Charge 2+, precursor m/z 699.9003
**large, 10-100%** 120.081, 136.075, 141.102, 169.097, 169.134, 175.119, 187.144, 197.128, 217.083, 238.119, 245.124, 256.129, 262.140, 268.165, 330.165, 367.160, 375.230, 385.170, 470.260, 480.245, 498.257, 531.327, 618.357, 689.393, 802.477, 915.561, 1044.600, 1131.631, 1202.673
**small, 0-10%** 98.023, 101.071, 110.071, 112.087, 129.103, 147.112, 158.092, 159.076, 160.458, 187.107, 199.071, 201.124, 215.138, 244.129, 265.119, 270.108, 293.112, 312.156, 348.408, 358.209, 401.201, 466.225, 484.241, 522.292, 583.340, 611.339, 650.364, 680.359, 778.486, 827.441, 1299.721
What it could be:
#1 VPASELLASGVLSR - 99%
Elemental formula: C61H107N17O20; Calculated monoisotopic mass: 1397.7878 Da; Precursor mass error: -1.3 ppm; Matched intensity: 80%; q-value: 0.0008; Taxon: Homo sapiens; Observed mass: 1397.786 Da; Cleavage: one end was not made by the enzyme; Stretches of unproven order: G10-V11, L12-S13
Peaks accounted for: 802.477 is y(8) | 689.393 is y(7) | 1202.673 is y(12) | 1131.631 is y(11) | 618.357 is y(6) | 915.561 is y(9) | 169.097 is PA internal | 197.128 is b(2) | 141.102 is PA-CO internal | 169.134 is a(2) | 385.170 is PASE internal | 256.129 is PAS internal | 1044.600 is y(10) | 531.327 is y(5) | 498.257 is PASEL internal | 175.119 is y(1) | 330.165 is SEL internal | 238.119 is PAS-H2O internal | 245.124 is y(2)-NH3 | 268.165 is b(3) | 217.083 is SE internal | 375.230 is y(3) | 312.156 is SEL-H2O internal | 244.129 is SGV internal | 358.209 is y(3)-NH3 | 611.339 is PASELL internal | 650.364 is y(13)^2+ | 159.076 is AS internal | 1299.721 is y(13) | 201.124 is LS internal | 484.241 is b(5) | 199.071 is SE-H2O internal | 401.201 is ASEL internal | 466.225 is b(5)-H2O | 158.092 is y(1)-NH3 | 112.087 is imm(R-NH3)

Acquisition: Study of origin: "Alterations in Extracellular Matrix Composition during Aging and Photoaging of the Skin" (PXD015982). The sample was obtained from Homo sapiens. Experimental condition: material: skin, forearm (sun-exposed). Digestion protease: trypsin. The instrument was LTQ Orbitrap Velos.